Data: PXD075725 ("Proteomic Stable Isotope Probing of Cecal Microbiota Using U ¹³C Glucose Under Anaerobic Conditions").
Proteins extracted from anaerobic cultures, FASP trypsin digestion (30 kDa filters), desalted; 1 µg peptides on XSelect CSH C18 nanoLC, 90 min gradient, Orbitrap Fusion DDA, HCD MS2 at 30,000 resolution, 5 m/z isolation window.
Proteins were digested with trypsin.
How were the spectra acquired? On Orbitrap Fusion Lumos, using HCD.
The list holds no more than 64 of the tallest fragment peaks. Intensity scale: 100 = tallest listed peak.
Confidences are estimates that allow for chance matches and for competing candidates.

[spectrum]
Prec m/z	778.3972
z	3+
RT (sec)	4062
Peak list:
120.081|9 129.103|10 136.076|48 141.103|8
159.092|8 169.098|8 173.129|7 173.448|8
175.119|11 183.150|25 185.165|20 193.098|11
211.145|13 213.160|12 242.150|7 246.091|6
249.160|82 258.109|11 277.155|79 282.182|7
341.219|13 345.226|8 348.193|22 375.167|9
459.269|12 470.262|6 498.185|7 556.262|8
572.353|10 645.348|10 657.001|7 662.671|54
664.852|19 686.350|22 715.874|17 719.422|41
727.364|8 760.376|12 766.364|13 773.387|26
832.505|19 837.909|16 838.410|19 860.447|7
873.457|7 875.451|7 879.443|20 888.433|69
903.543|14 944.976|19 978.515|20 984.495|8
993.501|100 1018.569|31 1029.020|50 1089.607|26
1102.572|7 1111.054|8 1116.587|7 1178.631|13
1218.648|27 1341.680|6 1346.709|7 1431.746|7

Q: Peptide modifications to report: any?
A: Yes, it carries deamidation on N8.

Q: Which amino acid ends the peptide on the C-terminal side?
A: The residue is arginine (R).

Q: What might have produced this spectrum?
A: LYAPITEN[Deamidated]GGSIDKIDNWGLR
Probability correct: 0.98

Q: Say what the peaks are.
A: 175.119 (y1) | 345.226 (y3) | 645.348 (y5) | 760.376 (y6) | 873.457 (y7) | 1116.587 (y9) | 715.874 (y13(2+)) | 773.387 (y14(2+)) | 837.909 (y15(2+)) | 888.433 (y16(2+)) | 944.976 (y17(2+)) | 993.501 (y18(2+)) | 662.671 (y18(3+)) | 1029.020 (y19(2+)) | 686.350 (y19(3+)) | 277.155 (b2) | 348.193 (b3) | 984.495 (y18-H2O(2+)) | 249.160 (a2) | 141.103 (int. AP-CO) | 169.098 (int. AP) | 183.150 (int. PI-CO) | 211.145 (int. PI) | 282.182 (int. API) | 556.262 (int. PITEN[Deamidated]) | 136.076 (immonium Y) | 159.092 (immonium W) | 838.410 (y15(2+) 13C)